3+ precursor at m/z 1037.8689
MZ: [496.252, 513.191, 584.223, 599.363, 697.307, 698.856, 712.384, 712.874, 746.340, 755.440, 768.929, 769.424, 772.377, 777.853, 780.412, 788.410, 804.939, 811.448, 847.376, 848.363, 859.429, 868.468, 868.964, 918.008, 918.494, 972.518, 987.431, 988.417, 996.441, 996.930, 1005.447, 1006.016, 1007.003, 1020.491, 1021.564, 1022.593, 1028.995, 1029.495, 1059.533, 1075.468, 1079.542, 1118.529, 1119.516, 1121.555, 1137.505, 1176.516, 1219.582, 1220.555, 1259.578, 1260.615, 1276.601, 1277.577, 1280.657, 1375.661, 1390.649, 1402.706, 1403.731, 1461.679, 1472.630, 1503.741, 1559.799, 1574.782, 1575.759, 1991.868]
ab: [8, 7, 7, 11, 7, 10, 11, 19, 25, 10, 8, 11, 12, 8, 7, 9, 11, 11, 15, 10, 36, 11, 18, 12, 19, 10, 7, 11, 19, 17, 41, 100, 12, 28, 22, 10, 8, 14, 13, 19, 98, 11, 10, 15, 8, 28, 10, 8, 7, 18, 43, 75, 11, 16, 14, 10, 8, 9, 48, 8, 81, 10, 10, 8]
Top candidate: IKEQAK[Carboxymethyl]PIADSNAIAQVGTISAGNDEEVGK (confidence 0.20); or IK[Carboxymethyl]EQAKPIADSNAIAQVGTISAGNDEEVGK (confidence 0.15); or something unlisted (confidence 0.65)
The peaks do not settle the modification site.
Precursor neutral mass: 3110.585 Da
Interpreted peaks under the best match:
712.874 → b13(2+)
769.424 → b14(2+)
804.939 → b15(2+)
847.376 → y8
868.964 → b16(2+)
918.494 → b17(2+)
987.431 → y10-18
988.417 → y10-17
1005.447 → y10
1028.995 → y21-18(2+)
1029.495 → y21-17(2+)
1118.529 → y11
1121.555 → y23-17(2+)
1219.582 → y12
1259.578 → y13-17
1276.601 → y13
1375.661 → y14
1503.741 → y15
1574.782 → y16

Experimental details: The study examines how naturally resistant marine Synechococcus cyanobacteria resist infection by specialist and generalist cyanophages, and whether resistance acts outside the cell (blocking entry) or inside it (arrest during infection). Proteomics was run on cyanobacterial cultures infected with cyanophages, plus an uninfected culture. Recorded for this sample: organism: Synechococcus; treatment: cyanophage infection. The peptides come from proteins digested with trypsin. How were the spectra acquired? On Q Exactive, using HCD.